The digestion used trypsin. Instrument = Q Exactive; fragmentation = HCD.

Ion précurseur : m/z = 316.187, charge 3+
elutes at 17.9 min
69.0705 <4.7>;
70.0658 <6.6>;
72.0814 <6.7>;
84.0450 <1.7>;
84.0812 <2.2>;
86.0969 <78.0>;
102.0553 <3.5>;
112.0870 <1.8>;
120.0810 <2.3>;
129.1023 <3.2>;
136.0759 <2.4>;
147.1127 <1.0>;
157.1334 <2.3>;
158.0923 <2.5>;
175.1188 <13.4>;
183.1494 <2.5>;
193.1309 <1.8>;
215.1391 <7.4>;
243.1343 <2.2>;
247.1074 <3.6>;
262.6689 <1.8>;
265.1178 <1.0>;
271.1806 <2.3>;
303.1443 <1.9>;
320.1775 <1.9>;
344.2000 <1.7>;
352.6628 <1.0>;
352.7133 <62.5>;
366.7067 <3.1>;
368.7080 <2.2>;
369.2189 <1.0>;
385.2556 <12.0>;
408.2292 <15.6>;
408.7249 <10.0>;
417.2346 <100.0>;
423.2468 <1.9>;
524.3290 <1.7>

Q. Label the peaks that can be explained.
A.
175.1188: y1 +R
385.2556: y3 +PI
193.1309: y3^2
271.1806: y4^2 +R
352.7133: y5^2 +Y
417.2346: y6^2 +E
243.1343: b2 +IE
158.0923: y1-17
524.3290: y4-17
262.6689: y4-17^2
344.2000: y5-17^2
408.2292: y6-18^2
408.7249: y6-17^2
215.1391: a2
70.0658: P immonium
84.0450: E-18 immonium
86.0969: L/I immonium
102.0553: E immonium
112.0870: R-17 immonium
136.0759: Y immonium

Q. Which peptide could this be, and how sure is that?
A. IEYRPIR
Estimated confidence: high, 99%

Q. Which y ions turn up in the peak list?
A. y1, y3, y4, y5 and y6.

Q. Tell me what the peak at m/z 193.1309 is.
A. The peak at m/z 193.1309 comes from y3^2, that is, the last 3 residues (PIR), charge 2+.